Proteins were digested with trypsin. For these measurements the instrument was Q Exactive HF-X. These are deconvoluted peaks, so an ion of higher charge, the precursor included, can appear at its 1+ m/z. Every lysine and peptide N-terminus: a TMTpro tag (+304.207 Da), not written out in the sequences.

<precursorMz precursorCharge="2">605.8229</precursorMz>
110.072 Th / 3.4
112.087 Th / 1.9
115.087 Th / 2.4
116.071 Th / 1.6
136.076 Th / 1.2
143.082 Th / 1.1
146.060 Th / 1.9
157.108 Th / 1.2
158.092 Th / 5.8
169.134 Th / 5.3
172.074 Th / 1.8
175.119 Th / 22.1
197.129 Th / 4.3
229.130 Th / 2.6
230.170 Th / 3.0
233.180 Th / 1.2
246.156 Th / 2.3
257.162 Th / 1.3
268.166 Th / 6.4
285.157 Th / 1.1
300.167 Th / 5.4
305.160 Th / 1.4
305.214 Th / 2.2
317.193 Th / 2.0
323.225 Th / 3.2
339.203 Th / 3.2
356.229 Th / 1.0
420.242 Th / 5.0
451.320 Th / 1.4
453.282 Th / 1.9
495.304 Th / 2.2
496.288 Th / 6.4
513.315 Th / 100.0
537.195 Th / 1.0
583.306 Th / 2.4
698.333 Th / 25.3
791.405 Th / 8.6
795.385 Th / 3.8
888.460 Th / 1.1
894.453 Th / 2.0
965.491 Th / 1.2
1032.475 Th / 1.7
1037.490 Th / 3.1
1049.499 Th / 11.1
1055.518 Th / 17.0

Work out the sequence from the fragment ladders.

The precursor ion (m/z 605.8229, charge 2+) has a neutral mass of 1209.631 Da.

With water plus a proton (19.018) as the starting point, the y ladder from the C-terminus reads:
y1 175.119: +156.101 = R
y2 246.156: +71.037 = A
y3 317.193: +71.037 = A
y5 513.315: +196.122 = tentatively P + V, order unknown
y7 791.405: +278.090 = tentatively D + Y, or F + M, or M + M(+15.99), order unknown
Last y -> MH+ (whole peptide): 419.23 = D with the terminal +304.21

b ions read from the N-terminal end; the starting point is a proton (1.007):
b1 420.242: +419.235 = D with the terminal +304.21
b2 583.306: +163.064 = Y
b3 698.333: +115.027 = D
b4 795.385: +97.052 = P
b5 894.453: +99.068 = V
b6 965.491: +71.038 = A
Remainder from the last b ion to MH+ minus water: 227.14 = tentatively A + R, or L/I + N, or Q + V, order unknown

The match is the peptide DYDPVAAR. Its calculated mass is 1209.631 Da.

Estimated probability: 99%
Annotation: 112.09 -> imm. R-NH3; 115.09 -> int. AA-CO; 136.08 -> imm. Y; 143.08 -> int. AA; 157.11 -> y1-H2O; 158.09 -> y1-NH3; 169.13 -> int. PV-CO; 175.12 -> y1; 197.13 -> int. PV; 229.13 -> y2-NH3; 246.16 -> y2; 257.16 -> y5++; 268.17 -> int. PVA; 300.17 -> y3-NH3; 305.21 -> intact tag; 317.19 -> y3; 339.20 -> int. PVAA; 420.24 -> b1; 496.29 -> y5-NH3; 513.32 -> y5; 583.31 -> b2; 698.33 -> b3; 791.41 -> y7; 795.39 -> b4; 894.45 -> b5; 965.49 -> b6